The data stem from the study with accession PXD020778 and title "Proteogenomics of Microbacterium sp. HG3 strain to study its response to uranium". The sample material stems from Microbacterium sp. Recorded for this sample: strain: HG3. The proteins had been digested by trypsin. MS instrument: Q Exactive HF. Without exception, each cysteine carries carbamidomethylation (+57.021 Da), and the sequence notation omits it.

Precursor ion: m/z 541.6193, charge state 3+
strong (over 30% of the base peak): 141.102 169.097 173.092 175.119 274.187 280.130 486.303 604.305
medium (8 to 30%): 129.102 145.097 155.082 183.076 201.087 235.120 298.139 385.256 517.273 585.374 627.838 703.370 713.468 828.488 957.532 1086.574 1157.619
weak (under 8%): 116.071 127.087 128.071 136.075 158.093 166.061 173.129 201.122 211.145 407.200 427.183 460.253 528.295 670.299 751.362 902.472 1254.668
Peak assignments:
| m/z | ion |
|---|---|
| 175.119 | y1 |
| 385.256 | y3 |
| 486.303 | y4 |
| 585.374 | y5 |
| 713.468 | y6 |
| 828.488 | y7 |
| 957.532 | y8 |
| 1086.574 | y9 |
| 1157.619 | y10 |
| 1254.668 | y11 |
| 627.838 | y11^2+ |
| 201.087 | b2 |
| 298.139 | b3 |
| 158.093 | y1-17 |
| 703.370 | y13-17^2+ |
| 183.076 | b2-18 |
| 280.130 | b3-18 |
| 173.092 | a2 |
| 141.102 | int AP-28 |
| 169.097 | int AP |
| 173.129 | int VT-28 |
| 201.122 | int VT |
| 211.145 | int PL |
| 427.183 | int PAEE |
Best hit: EAPAPAEEDKVTPLR
How sure: firm, 99%
Modified residues: none | Molecular formula: C70H115N19O25 | Monoisotopic mass: 1621.8312 Da | Cleavages seen: 12 of 14 | Neutral mass: 1621.836 Da